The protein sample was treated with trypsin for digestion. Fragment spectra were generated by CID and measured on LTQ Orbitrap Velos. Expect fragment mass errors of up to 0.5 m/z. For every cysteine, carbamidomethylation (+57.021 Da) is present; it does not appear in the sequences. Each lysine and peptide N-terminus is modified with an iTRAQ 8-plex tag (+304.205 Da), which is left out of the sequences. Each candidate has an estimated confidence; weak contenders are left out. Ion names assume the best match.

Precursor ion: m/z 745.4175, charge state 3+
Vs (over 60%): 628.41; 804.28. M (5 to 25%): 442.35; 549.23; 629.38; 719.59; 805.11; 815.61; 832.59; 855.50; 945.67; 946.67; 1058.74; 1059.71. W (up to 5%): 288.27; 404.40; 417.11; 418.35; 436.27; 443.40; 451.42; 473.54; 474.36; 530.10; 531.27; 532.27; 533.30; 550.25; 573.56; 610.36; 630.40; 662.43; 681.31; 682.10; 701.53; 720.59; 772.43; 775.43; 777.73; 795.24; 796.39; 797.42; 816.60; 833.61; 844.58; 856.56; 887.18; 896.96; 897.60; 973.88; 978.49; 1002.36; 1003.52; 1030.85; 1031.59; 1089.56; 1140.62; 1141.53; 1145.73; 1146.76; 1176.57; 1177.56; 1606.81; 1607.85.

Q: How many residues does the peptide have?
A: Length: 18 residues.

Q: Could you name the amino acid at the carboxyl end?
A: R, that is, arginine.

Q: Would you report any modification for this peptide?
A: Yes, it bears oxidation on M10.

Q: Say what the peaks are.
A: 288.27 y2 +LR | 531.27 y5 +GGE | 628.41 y6 +P | 855.50 y8 +NL | 1089.56 y10 +SM[Oxidation] | 1176.57 y11 +S | 719.59 b4 | 832.59 b5 +L | 945.67 b6 +L | 1058.74 b7 +L | 1145.73 b8 +S | 573.56 b8^2 | 804.28 b12^2 | 701.53 b4-18 | 795.24 b12-18^2 | 629.38 y6+i | 720.59 b4+i | 833.61 b5+i | 856.56 y8+i | 946.67 b6+i | 1059.71 b7+i | 1146.76 b8+i | 1177.56 y11+i

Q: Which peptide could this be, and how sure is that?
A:
#1 LDSVLLLSSM[Oxidation]NLPGGELR - almost certain, 99%

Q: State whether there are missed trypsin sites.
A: None were missed.

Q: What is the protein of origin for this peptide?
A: Exosome complex component RRP4 (Exosc2, A6JU28, Rattus norvegicus), residues 104 to 121.